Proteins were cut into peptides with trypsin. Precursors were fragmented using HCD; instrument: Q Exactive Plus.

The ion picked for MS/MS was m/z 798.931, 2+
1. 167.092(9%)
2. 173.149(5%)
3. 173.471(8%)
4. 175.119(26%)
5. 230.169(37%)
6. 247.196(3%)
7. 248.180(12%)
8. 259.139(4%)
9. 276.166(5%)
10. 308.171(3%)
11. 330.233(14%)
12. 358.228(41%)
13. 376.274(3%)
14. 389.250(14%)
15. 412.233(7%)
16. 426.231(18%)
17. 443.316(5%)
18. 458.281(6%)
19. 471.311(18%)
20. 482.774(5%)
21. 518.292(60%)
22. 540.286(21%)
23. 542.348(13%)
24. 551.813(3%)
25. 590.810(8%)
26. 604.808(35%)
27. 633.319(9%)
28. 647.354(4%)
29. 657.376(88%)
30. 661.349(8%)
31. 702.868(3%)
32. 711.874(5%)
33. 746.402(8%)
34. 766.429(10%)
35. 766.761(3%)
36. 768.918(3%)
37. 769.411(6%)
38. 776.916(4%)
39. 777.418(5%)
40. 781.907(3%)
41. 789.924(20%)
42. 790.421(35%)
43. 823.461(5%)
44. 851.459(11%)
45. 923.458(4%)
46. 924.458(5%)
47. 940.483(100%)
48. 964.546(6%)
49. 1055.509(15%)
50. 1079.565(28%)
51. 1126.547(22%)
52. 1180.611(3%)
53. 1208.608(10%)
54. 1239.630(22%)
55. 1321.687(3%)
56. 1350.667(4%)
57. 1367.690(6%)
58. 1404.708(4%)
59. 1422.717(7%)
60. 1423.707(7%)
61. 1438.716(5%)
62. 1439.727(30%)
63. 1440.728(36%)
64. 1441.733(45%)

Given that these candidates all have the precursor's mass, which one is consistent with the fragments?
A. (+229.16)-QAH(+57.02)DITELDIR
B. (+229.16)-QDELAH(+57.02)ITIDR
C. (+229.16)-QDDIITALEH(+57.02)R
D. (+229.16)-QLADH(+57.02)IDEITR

D, sequence (+229.16)-QLADH(+57.02)IDEITR.

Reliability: 90%
Fragment ions:
m/z 175.119: y1
m/z 230.169: whole tag
m/z 259.139: y2-NH3
m/z 276.166: y2
m/z 308.171: internal H(+57.02)I
m/z 330.233: a1
m/z 358.228: b1
m/z 389.250: y3
m/z 426.231: b5^2+
m/z 443.316: a2
m/z 471.311: b2
m/z 482.774: b6^2+
m/z 518.292: y4
m/z 540.286: b7^2+
m/z 542.348: b3
m/z 604.808: b8^2+
m/z 633.319: y5
m/z 657.376: b4
m/z 661.349: b9^2+
m/z 702.868: b10-H2O^2+
m/z 711.874: b10^2+
m/z 746.402: y6
m/z 789.924: prec-H2O^2+
m/z 790.421: prec-NH3^2+
m/z 823.461: a5
m/z 851.459: b5
m/z 923.458: y7-NH3
m/z 924.458: y7-NH3 M+1
m/z 940.483: y7
m/z 964.546: b6
m/z 1055.509: y8
m/z 1079.565: b7
m/z 1126.547: y9
m/z 1180.611: a8
m/z 1208.608: b8
m/z 1239.630: y10
m/z 1321.687: b9